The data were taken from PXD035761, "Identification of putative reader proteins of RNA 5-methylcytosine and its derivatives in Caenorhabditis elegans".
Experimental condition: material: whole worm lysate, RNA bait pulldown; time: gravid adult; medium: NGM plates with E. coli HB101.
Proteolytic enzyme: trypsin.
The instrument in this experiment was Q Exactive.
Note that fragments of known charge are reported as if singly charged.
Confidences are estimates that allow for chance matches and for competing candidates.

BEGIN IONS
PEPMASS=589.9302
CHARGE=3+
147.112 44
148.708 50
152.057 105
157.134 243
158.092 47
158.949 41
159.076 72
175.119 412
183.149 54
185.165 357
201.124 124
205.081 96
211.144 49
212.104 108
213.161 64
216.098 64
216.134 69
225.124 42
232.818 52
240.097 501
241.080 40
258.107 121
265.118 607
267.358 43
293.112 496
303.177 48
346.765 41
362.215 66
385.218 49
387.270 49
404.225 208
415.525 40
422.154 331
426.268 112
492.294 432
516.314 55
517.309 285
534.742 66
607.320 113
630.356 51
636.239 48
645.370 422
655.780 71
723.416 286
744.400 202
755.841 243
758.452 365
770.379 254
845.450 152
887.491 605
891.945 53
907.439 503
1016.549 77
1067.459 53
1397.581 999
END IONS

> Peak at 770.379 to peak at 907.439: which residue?
The gap is 137.060, which matches histidine (H), residue mass 137.059.

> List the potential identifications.
EQLSDQC[Carbamidomethyl]HYDFGLR (prob. 99%)

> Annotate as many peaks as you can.
158.09 -> y1-NH3+ | 175.12 -> y1+ | 240.10 -> b2-H2O+ | 241.08 -> b2-NH3+ | 258.11 -> b2+ | 492.29 -> y4+ | 607.32 -> y5+ | 655.78 -> y10++ | 755.84 -> y12++ | 770.38 -> y6+ | 907.44 -> y7+ | 1067.46 -> y8+ | 1397.58 -> y11+

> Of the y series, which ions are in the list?
y1, y4, y5, y6, y7, y8, y10, y11 and y12.

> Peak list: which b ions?
b2.